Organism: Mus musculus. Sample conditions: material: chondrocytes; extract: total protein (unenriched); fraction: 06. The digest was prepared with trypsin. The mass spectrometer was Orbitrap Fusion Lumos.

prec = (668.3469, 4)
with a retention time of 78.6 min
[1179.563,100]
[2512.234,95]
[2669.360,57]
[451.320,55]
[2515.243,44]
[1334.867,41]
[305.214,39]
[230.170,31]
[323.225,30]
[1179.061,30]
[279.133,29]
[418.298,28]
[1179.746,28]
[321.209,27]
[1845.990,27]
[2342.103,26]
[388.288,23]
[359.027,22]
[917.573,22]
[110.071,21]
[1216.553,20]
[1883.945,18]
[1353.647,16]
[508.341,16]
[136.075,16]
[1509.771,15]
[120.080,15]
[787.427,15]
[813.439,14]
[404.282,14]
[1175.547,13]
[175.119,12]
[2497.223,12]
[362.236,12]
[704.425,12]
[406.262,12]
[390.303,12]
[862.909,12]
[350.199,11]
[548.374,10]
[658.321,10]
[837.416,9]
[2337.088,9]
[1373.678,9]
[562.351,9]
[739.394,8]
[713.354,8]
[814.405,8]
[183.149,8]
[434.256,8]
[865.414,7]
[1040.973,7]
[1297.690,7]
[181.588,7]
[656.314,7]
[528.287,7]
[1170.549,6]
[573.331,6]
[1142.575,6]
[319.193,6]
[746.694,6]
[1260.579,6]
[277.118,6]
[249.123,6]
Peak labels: 305.21 = whole tag | 319.19 = y(3)(2+) | 362.24 = b(1) | 451.32 = y(1) | 508.34 = y(2) | 528.29 = y(7)(2+) | 573.33 = b(3) | 787.43 = b(5) | 1297.69 = y(9) | 1373.68 = b(10) | 1509.77 = y(11) | 1883.95 = y(14)
Candidate: (+304.21)-GPNVDMSRPDIEIEGPEGK(+304.21) with a sodium ion in place of a proton (+21.982 Da); the site is not settled
How sure: 40%
Competing matches: another sequence or form (60%)